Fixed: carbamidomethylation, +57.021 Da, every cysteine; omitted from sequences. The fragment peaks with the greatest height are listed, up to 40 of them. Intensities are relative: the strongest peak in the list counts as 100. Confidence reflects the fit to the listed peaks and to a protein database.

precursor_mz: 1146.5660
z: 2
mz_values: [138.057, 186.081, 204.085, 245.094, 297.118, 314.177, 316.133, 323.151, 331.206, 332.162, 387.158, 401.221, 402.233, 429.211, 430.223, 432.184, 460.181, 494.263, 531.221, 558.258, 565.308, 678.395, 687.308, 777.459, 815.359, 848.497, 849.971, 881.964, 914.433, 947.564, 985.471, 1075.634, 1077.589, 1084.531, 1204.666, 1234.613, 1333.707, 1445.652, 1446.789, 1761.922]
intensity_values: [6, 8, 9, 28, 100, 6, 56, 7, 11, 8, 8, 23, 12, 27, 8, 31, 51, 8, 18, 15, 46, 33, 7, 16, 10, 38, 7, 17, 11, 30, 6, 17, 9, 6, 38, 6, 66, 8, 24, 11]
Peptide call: [Gln->pyro-Glu]-QGQYAPM[Oxidation]AIEEQVAVIYAGVR (firm, 99%)
Mods: cyclisation to pyroglutamate on the N-terminus and oxidation on M7
Monoisotopic mass: 2291.1256 Da
Backbone bonds with an ion: 12 of 20
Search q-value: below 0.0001
Neutral mass: 2291.117 Da
Order taken from the database: Q1-Q3, P6-A8, E11-Q12, Y17-A18, G19-R21
Peaks accounted for: 331.206: y3; 565.308: y5; 678.395: y6; 777.459: y7; 848.497: y8; 947.564: y9; 1204.666: y11; 1333.707: y12; 1446.789: y13; 1761.922: y16; 297.118: b3; 460.181: b4; 531.221: b5; 432.184: a4; 245.094: internal PM[Oxidation]; 316.133: internal APM[Oxidation]; 332.162: internal YAP; 558.258: internal PM[Oxidation]AIE

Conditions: Sample source (organism): Sus scrofa domesticus. Recorded for this sample: material: spermatozoa. The peptides come from proteins digested with trypsin. Mass spectrometer used: TripleTOF 5600.